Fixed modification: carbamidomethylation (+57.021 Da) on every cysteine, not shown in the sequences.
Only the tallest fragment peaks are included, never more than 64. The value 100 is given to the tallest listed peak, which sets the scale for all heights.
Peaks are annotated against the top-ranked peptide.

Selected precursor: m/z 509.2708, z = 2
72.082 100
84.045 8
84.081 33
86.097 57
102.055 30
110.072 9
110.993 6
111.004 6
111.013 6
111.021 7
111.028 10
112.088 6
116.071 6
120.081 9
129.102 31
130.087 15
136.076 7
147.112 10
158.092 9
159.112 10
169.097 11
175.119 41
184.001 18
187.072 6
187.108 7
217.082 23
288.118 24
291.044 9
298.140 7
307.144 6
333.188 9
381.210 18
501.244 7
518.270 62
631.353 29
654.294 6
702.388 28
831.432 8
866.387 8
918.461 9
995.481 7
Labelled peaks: 72.082 -> imm. V | 518.270 -> y5 | 86.097 -> imm. L/I | 175.119 -> y1 | 102.055 -> imm. E | 631.353 -> y6 | 702.388 -> y7 | 288.118 -> internal SEA | 217.082 -> internal SE | 169.097 -> b2-H2O | 159.112 -> a2 | 158.092 -> y1-NH3 | 333.188 -> y3 | 918.461 -> y9 | 831.432 -> y8 | 84.045 -> imm. E-H2O | 298.140 -> b3-H2O | 501.244 -> y5-NH3 | 187.108 -> b2 | 112.088 -> imm. R-NH3
Proposed sequence: VSEALGQGTR (99%)
Modifications: none
Molecular formula: C41H72N14O16
Mass error: +1.9 ppm
Cleavages seen: 7 of 9
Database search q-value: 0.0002
Taxon: Homo sapiens
Precursor neutral mass: 1016.527 Da
Residues the ladder does not order: G6-Q7, G8-T9

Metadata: Taxon: Homo sapiens. Sample conditions: material: skin, forearm (sun-exposed); extract: cellular fraction (NaCl/CHAPS). The protease here was trypsin. Source instrument: LTQ Orbitrap Velos.